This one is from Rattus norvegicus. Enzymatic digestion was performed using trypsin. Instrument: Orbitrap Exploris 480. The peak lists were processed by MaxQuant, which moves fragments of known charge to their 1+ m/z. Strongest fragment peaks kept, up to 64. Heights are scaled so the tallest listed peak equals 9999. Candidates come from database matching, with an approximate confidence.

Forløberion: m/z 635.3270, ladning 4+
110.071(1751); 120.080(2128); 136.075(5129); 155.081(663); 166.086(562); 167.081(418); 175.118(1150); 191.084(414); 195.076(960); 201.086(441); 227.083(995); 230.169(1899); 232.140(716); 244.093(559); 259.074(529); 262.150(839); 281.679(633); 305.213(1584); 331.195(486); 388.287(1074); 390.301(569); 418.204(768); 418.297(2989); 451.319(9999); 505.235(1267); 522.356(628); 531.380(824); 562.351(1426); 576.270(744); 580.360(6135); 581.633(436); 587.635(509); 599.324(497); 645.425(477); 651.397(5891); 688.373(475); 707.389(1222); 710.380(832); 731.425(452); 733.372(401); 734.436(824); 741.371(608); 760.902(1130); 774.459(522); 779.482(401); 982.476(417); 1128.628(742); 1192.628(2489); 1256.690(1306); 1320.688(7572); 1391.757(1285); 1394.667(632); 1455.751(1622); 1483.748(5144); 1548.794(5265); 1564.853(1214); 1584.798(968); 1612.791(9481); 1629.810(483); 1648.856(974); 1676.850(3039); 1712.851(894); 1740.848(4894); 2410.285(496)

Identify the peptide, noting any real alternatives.
- (tmtpro)-ILNEM(ox)RDQYEQM(ox)AEK(tmtpro): high

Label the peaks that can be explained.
{"136.075": "imm(Y)", "201.086": "int AE", "244.093": "int NE", "281.679": "y2-H2O++", "305.213": "whole tag", "390.301": "a1+", "418.297": "b1+", "451.319": "y1+", "531.380": "b2+", "562.351": "y2-H2O+", "580.360": "y2+", "645.425": "b3+", "651.397": "y3+", "733.372": "b9-H2O++", "734.436": "y4-CH4SO+", "774.459": "b4+", "1128.628": "b7-CH4SO+", "1192.628": "b7+", "1256.690": "b8-CH4SO+", "1320.688": "b8+", "1455.751": "a9+", "1483.748": "b9+", "1548.794": "b10-CH4SO+", "1584.798": "a10+", "1612.791": "b10+", "1676.850": "b11-CH4SO+", "1712.851": "a11+", "1740.848": "b11+"}

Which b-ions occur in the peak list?
b1, b2, b3, b4, b7, b8, b9, b10 and b11.

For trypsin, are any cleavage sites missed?
Number missed: 1, directly after R6.